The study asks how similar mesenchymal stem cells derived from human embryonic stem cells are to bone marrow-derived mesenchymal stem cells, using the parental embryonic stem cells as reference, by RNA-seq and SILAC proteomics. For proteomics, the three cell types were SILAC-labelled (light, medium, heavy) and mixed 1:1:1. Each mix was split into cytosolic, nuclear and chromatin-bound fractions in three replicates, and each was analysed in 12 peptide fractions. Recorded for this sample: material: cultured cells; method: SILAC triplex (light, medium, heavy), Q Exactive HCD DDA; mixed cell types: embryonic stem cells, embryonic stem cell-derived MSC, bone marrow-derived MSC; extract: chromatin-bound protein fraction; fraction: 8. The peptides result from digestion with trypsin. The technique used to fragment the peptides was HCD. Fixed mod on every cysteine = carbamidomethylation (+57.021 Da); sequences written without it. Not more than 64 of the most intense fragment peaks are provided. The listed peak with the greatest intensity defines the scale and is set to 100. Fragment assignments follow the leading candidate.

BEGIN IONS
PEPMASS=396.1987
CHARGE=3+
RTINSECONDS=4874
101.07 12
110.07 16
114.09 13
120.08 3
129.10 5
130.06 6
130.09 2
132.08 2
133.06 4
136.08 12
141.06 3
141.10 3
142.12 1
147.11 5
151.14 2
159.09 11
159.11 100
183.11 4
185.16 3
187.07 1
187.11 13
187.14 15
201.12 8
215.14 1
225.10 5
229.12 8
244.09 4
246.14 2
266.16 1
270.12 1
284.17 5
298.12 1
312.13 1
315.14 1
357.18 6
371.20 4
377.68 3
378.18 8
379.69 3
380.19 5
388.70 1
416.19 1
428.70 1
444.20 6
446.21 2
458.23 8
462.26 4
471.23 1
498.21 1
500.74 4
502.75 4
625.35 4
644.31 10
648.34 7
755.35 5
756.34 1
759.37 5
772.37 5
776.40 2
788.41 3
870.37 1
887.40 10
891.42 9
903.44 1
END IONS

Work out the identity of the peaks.
159.11 [a2], 110.07 [imm H], 187.11 [b2], 101.07 [imm Q], 159.09 [imm W], 644.31 [y5], 887.40 [y7], 458.23 [y4], 201.12 [int(LD-CO)], 378.18 [y6-NH3++], 229.12 [int(LD)], 444.20 [y7++], 357.18 [int(LDQ)], 225.10 [int(SH)], 147.11 [y1], 755.35 [y6-NH3], 129.10 [y1-H2O], 284.17 [y2], 772.37 [y6], 371.20 [y3], 500.74 [y8++], 244.09 [int(DQ)], 377.68 [y6-H2O++], 130.09 [y1-NH3], 266.16 [y2-H2O], 498.21 [int(WSSH)], 870.37 [y7-NH3], 312.13 [int(SSH)], 315.14 [int(QW)]

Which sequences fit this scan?
SVLDQWSSHK, probability 99%

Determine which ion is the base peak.
m/z 159.11 is a2: the first 2 residues (SV), charge 1+, minus CO.

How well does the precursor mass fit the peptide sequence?
The expected m/z is 396.1999, making the error -3.0 ppm.

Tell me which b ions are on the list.
b2.